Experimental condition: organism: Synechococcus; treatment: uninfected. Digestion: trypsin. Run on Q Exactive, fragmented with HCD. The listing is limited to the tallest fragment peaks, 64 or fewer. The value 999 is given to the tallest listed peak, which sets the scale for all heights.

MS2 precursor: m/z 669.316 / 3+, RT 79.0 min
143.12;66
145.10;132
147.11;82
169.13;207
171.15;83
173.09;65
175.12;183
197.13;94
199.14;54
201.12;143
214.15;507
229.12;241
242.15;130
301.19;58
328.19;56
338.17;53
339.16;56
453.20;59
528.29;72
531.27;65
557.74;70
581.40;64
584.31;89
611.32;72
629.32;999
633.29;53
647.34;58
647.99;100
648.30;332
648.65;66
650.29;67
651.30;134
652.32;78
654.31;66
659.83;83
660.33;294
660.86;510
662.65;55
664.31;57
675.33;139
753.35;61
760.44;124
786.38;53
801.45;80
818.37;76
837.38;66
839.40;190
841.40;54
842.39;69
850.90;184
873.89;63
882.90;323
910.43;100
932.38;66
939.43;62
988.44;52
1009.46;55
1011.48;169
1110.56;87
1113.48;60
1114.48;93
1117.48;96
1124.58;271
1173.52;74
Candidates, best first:
#1 [Carbamidomethyl]-AIEMGRDDLDGKPEQM[Oxidation]K (0.35)
Measured neutral mass: 2004.926 Da
Assignments: [(147.11, "y1"), (648.30, "y5"), (531.27, "y9(2+)"), (818.37, "y14(2+)"), (882.90, "y15(2+)"), (939.43, "y16(2+)"), (242.15, "b2"), (1173.52, "b10"), (584.31, "y5-CH4SO"), (786.38, "y14-CH4SO(2+)"), (850.90, "y15-CH4SO(2+)"), (873.89, "y15-H2O(2+)"), (214.15, "a2"), (647.99, "p-CH4SO(3+)")]